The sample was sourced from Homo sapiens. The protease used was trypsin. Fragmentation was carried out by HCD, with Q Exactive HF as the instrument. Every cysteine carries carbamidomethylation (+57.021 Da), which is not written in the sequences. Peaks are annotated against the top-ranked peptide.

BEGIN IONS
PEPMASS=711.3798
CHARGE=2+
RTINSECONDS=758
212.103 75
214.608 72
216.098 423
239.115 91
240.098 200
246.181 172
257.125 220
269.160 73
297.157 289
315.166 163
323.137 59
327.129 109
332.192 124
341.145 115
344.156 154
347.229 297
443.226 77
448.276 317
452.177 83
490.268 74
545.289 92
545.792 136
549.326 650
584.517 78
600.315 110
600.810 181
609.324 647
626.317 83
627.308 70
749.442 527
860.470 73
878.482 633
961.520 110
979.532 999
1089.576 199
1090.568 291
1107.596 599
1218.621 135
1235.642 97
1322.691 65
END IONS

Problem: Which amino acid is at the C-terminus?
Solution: That is lysine (K).

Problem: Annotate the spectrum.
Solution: 246.18 y2, 347.23 y3, 448.28 y4, 549.33 y5, 749.44 y6, 878.48 y7, 979.53 y8, 490.27 y8 2+, 1107.60 y9, 1235.64 y10, 1322.69 y11, 315.17 b3, 443.23 b4, 860.47 y7-H2O, 961.52 y8-H2O, 1089.58 y9-H2O, 1090.57 y9-NH3, 545.29 y9-H2O 2+, 545.79 y9-NH3 2+, 1218.62 y10-NH3, 609.32 y10-H2O 2+, 297.16 b3-H2O, 216.10 int SQ, 257.13 int QQ, 344.16 int SQQ

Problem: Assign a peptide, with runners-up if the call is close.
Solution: {"VSQQTEK[Lactyl]TTTVK": "probable"}

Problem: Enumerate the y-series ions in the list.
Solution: y2, y3, y4, y5, y6, y7, y8, y9, y10 and y11.

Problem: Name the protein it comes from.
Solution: Programmed cell death protein 5 (PDCD5, O14737), residues 99 to 110.

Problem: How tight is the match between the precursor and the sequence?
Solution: Expected m/z 711.3777; deviation +2.9 ppm.